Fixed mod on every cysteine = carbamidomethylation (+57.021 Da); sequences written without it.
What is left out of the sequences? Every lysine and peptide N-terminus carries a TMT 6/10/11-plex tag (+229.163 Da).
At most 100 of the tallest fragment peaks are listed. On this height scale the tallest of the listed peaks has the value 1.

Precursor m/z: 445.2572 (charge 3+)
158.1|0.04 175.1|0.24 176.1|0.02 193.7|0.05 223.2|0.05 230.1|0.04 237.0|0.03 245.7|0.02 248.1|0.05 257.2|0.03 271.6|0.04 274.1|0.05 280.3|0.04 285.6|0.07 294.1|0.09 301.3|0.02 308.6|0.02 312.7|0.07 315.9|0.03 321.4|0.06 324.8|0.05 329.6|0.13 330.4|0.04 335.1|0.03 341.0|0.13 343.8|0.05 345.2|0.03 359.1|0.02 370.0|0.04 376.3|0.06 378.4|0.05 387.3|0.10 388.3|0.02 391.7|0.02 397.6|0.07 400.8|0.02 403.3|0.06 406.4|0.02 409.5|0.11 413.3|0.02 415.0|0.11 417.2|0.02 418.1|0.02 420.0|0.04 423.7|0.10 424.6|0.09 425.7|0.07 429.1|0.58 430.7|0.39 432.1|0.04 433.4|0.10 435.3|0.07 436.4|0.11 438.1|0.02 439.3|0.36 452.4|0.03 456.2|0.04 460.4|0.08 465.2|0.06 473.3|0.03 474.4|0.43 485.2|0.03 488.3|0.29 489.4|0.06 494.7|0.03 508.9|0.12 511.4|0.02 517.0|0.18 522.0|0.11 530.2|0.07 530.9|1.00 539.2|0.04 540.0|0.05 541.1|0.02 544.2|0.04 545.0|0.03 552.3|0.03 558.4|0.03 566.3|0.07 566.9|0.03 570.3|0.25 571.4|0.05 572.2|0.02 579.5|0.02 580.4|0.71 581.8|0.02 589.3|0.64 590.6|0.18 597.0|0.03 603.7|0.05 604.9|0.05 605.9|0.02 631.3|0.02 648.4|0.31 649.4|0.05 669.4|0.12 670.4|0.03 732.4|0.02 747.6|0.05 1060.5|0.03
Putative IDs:
- RSNVCTLVR	near certain, 98%
Error: -0.1 ppm | Matched intensity: 44% | Bonds covered: 7 of 8 | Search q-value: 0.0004 | Source protein: Neutrophil elastase (ELANE, P08246) | Position in protein: 183-191 | Residues the ladder does not order: R1-S2
What each peak is: y1+ = 175.1, y2+ = 274.1, b3++ = 294.1, y3+ = 387.3, y3+ isotope = 388.3, b5++ = 423.7, parent-H2O+++ = 439.3, b2+ = 473.3, b6++ = 474.4, y4+ = 488.3, y4+ isotope = 489.4, b7-H2O++ = 522.0, b7++ = 530.9, b3-NH3+ = 570.3, b3-NH3+ isotope = 571.4, b8++ = 580.4, y5+ = 648.4, y5+ isotope = 649.4, b7+ = 1060.5

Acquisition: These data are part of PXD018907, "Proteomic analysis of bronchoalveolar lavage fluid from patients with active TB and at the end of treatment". Source organism: Homo sapiens. The sample: material: bronchoalveolar lavage fluid supernatant; mixed groups: active TB pretreatment and end of treatment in one TMT set; extract: albumin and IgG depleted, C18 StageTip fractionated peptides; fraction: fraction 6. For digestion, trypsin was used. Acquired on Orbitrap Fusion Lumos with CID. Fragments were measured at unit resolution, so match them within 0.5 m/z.